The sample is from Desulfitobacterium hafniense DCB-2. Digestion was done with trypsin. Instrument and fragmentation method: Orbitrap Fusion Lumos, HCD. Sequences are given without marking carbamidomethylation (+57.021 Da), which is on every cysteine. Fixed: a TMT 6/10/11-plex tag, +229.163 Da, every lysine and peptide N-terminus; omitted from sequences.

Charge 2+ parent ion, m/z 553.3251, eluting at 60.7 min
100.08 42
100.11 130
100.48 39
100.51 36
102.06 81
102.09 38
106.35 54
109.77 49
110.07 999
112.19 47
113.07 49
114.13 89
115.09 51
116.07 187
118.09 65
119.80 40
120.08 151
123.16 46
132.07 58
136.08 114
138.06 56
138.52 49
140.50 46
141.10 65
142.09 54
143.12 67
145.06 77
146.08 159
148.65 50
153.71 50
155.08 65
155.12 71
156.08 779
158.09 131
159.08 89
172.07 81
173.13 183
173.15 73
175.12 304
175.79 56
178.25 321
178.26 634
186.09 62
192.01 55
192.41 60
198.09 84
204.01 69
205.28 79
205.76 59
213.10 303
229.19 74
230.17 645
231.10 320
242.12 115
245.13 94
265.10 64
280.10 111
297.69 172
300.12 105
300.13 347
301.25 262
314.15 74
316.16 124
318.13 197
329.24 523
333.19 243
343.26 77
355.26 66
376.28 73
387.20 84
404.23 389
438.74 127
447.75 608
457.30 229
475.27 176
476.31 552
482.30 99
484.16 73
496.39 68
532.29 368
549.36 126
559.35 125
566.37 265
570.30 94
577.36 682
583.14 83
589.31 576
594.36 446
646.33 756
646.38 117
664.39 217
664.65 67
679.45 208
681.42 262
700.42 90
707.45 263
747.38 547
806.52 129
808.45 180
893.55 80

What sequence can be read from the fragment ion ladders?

A neutral mass of 1104.636 Da follows from the precursor at m/z 553.3251 with charge 2+.

y series from the C-terminal end, starting value H2O + H+ (19.018):
y1 156.08: +137.06 = H
y2 213.10: +57.02 = G
y3 300.13: +87.03 = S
From the last y ion up to MH+: 805.51 = unidentified residues

Take a proton (1.007) as the start and read the b series from the N-terminus:
b1 343.26: +342.25 = L/I with the terminal +229.16
b 457.30: +114.04 = a mass that would fit N, or G + G
b 594.36: +137.06 = H
b 707.45: +113.09 = L/I
b 806.52: +99.07 = V
b 893.55: +87.03 = S
MH+ minus water minus the last b ion: 194.08 = tentatively G + H, order unknown

Result: L<114.04>HLVSGH, incomplete where a mass is shown. Mass does not tell L from I, so L stands for either.

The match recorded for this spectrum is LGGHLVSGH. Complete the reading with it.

114.04: GG, 114.043 by calculation
Its calculated mass is 1104.624 Da, and the precursor gives 1104.636.

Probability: 0.99
Identified fragments: 110.07 (Imm-H) | 156.08 (y(1)) | 213.10 (y(2)) | 230.17 (whole tag) | 297.69 (b(4)++) | 300.13 (y(3)) | 343.26 (b(1)) | 457.30 (b(3)) | 566.37 (a(4)) | 594.36 (b(4)) | 679.45 (a(5)) | 707.45 (b(5)) | 806.52 (b(6)) | 893.55 (b(7))